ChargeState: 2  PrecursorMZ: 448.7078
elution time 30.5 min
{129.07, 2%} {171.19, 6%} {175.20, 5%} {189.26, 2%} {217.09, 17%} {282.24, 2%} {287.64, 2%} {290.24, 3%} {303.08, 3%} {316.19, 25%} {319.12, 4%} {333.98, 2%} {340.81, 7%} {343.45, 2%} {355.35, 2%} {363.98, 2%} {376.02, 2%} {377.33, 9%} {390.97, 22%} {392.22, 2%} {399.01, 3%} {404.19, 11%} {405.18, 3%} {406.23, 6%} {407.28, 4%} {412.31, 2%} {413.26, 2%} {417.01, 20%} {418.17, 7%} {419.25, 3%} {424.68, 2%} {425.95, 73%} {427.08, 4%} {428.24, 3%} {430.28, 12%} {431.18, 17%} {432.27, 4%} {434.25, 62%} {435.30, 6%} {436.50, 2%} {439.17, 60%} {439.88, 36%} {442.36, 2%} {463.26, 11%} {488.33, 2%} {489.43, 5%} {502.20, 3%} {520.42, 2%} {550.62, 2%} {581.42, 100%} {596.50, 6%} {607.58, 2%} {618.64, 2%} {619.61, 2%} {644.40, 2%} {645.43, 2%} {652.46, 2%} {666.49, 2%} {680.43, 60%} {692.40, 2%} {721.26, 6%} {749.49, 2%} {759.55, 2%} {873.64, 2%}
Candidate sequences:
1. TDVFGSDR 0.99
Elemental formula: C37H57N11O15 | Calculated mass: 895.4036 Da | Mass error: -2.8 ppm | Backbone bonds with an ion: 6 of 7 | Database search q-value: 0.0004 | Precursor neutral mass: 895.401 Da | Order taken from the database: T1-D2
Marked peaks:
y1: 175.20
a2: 189.26
b2: 217.09
y2: 290.24
b3: 316.19
y6²⁺: 340.81
y3: 377.33
y4: 434.25
parent-H2O²⁺: 439.88
b4: 463.26
b5-H2O: 502.20
b5: 520.42
y5: 581.42
y6: 680.43

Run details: Sample: Bacteroides thetaiotaomicron. Sample conditions: strain: 3731. The protease here was trypsin. These are CID spectra acquired on LTQ Orbitrap Classic. Fragment masses are of low resolution, good to about 0.5 m/z.